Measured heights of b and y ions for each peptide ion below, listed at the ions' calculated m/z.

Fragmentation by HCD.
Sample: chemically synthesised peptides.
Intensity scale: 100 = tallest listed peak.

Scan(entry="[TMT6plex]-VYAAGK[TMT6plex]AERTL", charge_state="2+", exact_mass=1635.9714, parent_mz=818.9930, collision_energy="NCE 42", productMz=[233.150, 329.239, 389.251, 492.302, 518.293, 524.831, 537.827, 560.350, 563.339, 573.346, 589.330, 624.871, 634.376, 654.877, 691.398, 702.922, 753.446, 946.588, 1003.610, 1048.656, 1074.647, 1145.684, 1248.735, 1308.747], RelativeIntensity=[2, 100, 36, 46, 7, 5, 2, 5, 32, 1, 9, 10, 16, 7, 6, 10, 4, 3, 9, 4, 12, 18, 7, 43], label=["y2", "b1", "y3", "b2", "y4", "b6 2+", "y8 2+", "b7 2+", "b3", "y9 2+", "y5", "b8 2+", "b4", "y10 2+", "b5", "b9 2+", "b10 2+", "y6", "y7", "b6", "y8", "y9", "b8", "y10"])

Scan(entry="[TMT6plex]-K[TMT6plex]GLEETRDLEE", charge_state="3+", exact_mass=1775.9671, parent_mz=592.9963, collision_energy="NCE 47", productMz=[148.060, 277.103, 294.218, 322.728, 379.270, 443.792, 508.313, 558.837, 587.428, 644.450, 661.315, 762.363, 891.405, 1020.448, 1190.554], RelativeIntensity=[35, 3, 22, 32, 58, 100, 88, 30, 10, 6, 10, 43, 16, 8, 13], label=["y1", "y2", "b1 2+", "b2 2+", "b3 2+", "b4 2+", "b5 2+", "b6 2+", "b1", "b2", "y5", "y6", "y7", "y8", "y10"])

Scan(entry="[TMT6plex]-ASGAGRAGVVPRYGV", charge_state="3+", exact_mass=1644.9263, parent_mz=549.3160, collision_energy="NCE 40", productMz=[118.086, 175.108, 296.166, 301.207, 338.171, 365.214, 388.239, 400.732, 429.243, 445.261, 478.777, 494.272, 516.298, 528.312, 537.314, 573.319, 576.838, 591.325, 629.854, 673.370, 690.393, 789.462, 846.483, 917.520, 956.547], RelativeIntensity=[7, 13, 3, 11, 5, 25, 7, 2, 5, 19, 28, 3, 100, 42, 1, 14, 7, 43, 2, 6, 17, 4, 13, 13, 1], label=["y1", "y2", "y5 2+", "b1", "y3", "b6 2+", "b2", "b7 2+", "b8 2+", "b3", "b9 2+", "y4", "b4", "b10 2+", "y10 2+", "b5", "b11 2+", "y5", "y13 2+", "y14 2+", "y6", "y7", "y8", "y9", "b9"])

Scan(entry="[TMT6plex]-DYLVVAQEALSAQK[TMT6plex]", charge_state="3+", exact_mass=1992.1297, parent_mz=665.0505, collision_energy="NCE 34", productMz=[376.276, 504.334, 508.260, 575.371, 621.345, 662.403, 720.413, 775.488, 819.481, 846.525, 890.518, 975.567, 1018.577, 1147.620, 1218.657], RelativeIntensity=[48, 56, 4, 53, 29, 90, 100, 29, 85, 15, 42, 3, 11, 7, 7], label=["y1", "y2", "b2", "y3", "b3", "y4", "b4", "y5", "b5", "y6", "b6", "y7", "b7", "b8", "b9"])

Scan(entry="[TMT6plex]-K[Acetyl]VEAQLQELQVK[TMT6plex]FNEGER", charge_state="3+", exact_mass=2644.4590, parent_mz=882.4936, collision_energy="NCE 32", productMz=[175.119, 304.162, 314.697, 350.216, 361.183, 400.276, 414.245, 470.787, 490.226, 499.344, 534.816, 554.801, 599.337, 604.269, 604.335, 628.387, 668.365, 699.424, 724.907, 751.337, 789.428, 827.482, 853.457, 909.999, 940.567, 948.072, 1009.547, 1021.606, 1068.625, 1074.068, 1078.628, 1108.595, 1123.603, 1143.149, 1197.668, 1207.663, 1236.181, 1310.752, 1335.722, 1448.806, 1577.849], RelativeIntensity=[83, 3, 4, 22, 80, 100, 22, 26, 11, 46, 8, 13, 32, 9, 9, 53, 12, 29, 47, 23, 11, 72, 12, 13, 34, 25, 18, 6, 12, 12, 6, 18, 28, 14, 20, 16, 27, 6, 10, 6, 4], label=["y1", "y2", "b3 2+", "b4 2+", "y3", "b1", "b5 2+", "b6 2+", "y4", "b2", "b7 2+", "y7 2+", "b8 2+", "y5", "y8 2+", "b3", "y9 2+", "b4", "y10 2+", "y6", "y11 2+", "b5", "y12 2+", "y13 2+", "b6", "b12 2+", "y15 2+", "b13 2+", "b7", "y16 2+", "b14 2+", "y7", "y17 2+", "b15 2+", "b8", "y8", "b17 2+", "b9", "y9", "y10", "y11"])

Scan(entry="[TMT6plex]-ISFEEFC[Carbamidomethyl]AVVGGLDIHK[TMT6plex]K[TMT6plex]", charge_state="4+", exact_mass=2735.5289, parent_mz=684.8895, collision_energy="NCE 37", productMz=[343.254, 367.270, 376.276, 430.286, 435.800, 442.615, 475.638, 492.342, 549.855, 577.355, 606.397, 634.908, 663.419, 706.397, 712.953, 733.534, 762.487, 798.006, 835.440, 870.593, 878.021, 982.508, 1142.539, 1213.576], RelativeIntensity=[14, 3, 32, 6, 13, 3, 2, 28, 11, 10, 3, 15, 100, 24, 85, 5, 24, 17, 56, 5, 8, 19, 8, 14], label=["b1", "y2 2+", "y1", "b2", "y3 2+", "y8 3+", "y9 3+", "y4 2+", "y5 2+", "b3", "y6 2+", "y7 2+", "y8 2+", "b4", "y9 2+", "y2", "y10 2+", "y11 2+", "b5", "y3", "y12 2+", "b6", "b7", "b8"])

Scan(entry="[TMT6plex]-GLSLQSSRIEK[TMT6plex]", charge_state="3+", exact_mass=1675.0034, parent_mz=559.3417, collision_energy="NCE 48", productMz=[253.163, 287.192, 376.276, 400.276, 487.308, 505.318, 529.811, 600.392, 618.402, 728.450, 815.482, 902.514, 948.568], RelativeIntensity=[2, 41, 31, 45, 100, 24, 2, 27, 15, 16, 5, 6, 2], label=["y2 2+", "b1", "y1", "b2", "b3", "y2", "b8 2+", "b4", "y3", "b5", "b6", "b7", "y6"])

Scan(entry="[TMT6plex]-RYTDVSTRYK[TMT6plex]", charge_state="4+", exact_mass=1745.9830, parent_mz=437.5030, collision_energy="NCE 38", productMz=[193.639, 325.695, 376.276, 383.208, 398.748, 403.558, 432.742, 442.264, 476.258, 491.798, 526.782, 539.339, 549.311, 599.835, 681.367, 686.365, 765.409], RelativeIntensity=[12, 5, 75, 100, 7, 16, 9, 58, 20, 65, 9, 44, 45, 18, 9, 5, 7], label=["b1 2+", "b3 2+", "y1", "b4 2+", "y4 2+", "b8 3+", "b5 2+", "y5 2+", "b6 2+", "y6 2+", "b7 2+", "y2", "y7 2+", "y8 2+", "y9 2+", "b9 2+", "b4"])